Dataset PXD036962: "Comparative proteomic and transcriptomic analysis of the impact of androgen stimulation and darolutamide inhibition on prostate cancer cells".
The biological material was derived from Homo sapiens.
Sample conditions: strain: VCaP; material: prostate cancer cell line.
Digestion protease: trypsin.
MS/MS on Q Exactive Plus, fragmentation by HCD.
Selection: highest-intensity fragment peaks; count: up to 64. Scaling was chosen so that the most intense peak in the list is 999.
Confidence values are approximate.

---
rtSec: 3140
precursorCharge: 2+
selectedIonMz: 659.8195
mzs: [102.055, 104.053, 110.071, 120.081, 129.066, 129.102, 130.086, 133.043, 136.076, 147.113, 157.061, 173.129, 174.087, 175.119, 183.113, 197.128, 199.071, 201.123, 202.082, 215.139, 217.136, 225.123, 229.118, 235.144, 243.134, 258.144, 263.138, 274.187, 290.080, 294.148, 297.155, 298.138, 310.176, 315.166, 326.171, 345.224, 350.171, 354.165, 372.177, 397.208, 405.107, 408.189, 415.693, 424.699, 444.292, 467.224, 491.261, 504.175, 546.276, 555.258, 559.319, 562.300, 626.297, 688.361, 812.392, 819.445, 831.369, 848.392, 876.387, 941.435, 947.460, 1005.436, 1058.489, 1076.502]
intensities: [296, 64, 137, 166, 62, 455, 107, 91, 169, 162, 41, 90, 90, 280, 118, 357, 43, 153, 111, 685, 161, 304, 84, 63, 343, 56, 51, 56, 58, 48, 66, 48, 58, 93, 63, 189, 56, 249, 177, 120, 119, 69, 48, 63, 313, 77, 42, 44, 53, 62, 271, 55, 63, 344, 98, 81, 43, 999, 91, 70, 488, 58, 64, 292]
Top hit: ELEVC[Carbamidomethyl]EDVAVR (secure, 99%)
Elemental formula: C54H91N15O21S; Mass error: +0.7 ppm; Matched intensity: 61%; Bonds covered: 9 of 10; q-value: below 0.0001; Protein match: Condensin-2 complex subunit D3 (NCAPD3, P42695); Protein positions: 948-958; Species: Homo sapiens
Annotated peaks: 102.055 is a1+ | 133.043 is imm. C(cam) | 175.119 is y1+ | 201.123 is EV-CO internal | 215.139 is a2+ | 225.123 is b2-H2O+ | 229.118 is EV internal | 243.134 is b2+ | 274.187 is y2+ | 290.080 is C[Carbamidomethyl]E internal | 345.224 is y3+ | 354.165 is b3-H2O+ | 372.177 is b3+ | 405.107 is C[Carbamidomethyl]ED internal | 415.693 is y7-H2O++ | 424.699 is y7++ | 444.292 is y4+ | 504.175 is VC[Carbamidomethyl]ED internal | 559.319 is y5+ | 688.361 is y6+ | 831.369 is y7-NH3+ | 848.392 is y7+ | 947.460 is y8+ | 1058.489 is y9-H2O+ | 1076.502 is y9+
Likely also present: NSLESYAFNM[Oxidation]K, 2+, precursor 660.30. Ions: 147.113 is y1+ | 202.082 is b2+ | 294.148 is y2+ | 315.166 is b3+ | 408.189 is y3+ | 555.258 is y4+ | 626.297 is y5+ | 876.387 is y7+ | 1005.436 is y8+